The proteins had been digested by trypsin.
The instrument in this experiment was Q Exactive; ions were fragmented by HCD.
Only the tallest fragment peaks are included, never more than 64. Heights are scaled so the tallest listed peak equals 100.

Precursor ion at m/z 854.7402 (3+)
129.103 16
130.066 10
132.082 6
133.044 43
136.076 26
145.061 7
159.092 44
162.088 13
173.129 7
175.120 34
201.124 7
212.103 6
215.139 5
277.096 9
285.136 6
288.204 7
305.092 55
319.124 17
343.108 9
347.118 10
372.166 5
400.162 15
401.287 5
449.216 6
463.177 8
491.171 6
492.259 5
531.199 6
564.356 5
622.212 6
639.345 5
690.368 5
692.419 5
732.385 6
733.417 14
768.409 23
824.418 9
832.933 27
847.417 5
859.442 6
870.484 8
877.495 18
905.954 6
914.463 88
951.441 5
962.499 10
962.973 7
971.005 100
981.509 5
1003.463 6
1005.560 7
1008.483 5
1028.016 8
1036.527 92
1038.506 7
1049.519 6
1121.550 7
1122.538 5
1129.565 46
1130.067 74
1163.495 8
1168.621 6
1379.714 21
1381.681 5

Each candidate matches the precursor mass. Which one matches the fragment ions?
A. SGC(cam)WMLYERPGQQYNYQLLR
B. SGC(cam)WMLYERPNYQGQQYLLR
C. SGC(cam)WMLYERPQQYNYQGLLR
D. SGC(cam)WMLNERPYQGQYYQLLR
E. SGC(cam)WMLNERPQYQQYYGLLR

B, i.e. SGC(cam)WMLYERPNYQGQQYLLR. Series b and y, matched ions: 16 for A, 20 for B, 15 for C, 14 for D and 11 for E.

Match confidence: 99%
Peaks accounted for: C(cam) immonium at 133.044, Y immonium at 136.076, b2 at 145.061, W immonium at 159.092, y1 at 175.120, internal PN at 212.103, a3 at 277.096, y2 at 288.204, b3 at 305.092, internal C(cam)W-28 at 319.124, internal C(cam)W at 347.118, y3 at 401.287, internal YER at 449.216, a4 at 463.177, b4 at 491.171, y4 at 564.356, b5 at 622.212, y11^2+ at 690.368, y5 at 692.419, y12^2+ at 768.409, y13-17^2+ at 824.418, y13^2+ at 832.933, y7 at 877.495, y14-17^2+ at 905.954, y14^2+ at 914.463, y15-17^2+ at 962.499, y15^2+ at 971.005, y8 at 1005.560, y16-17^2+ at 1028.016, y16^2+ at 1036.527, y17^2+ at 1129.565, y17^2+ M+1 at 1130.067, y9 at 1168.621, y11 at 1379.714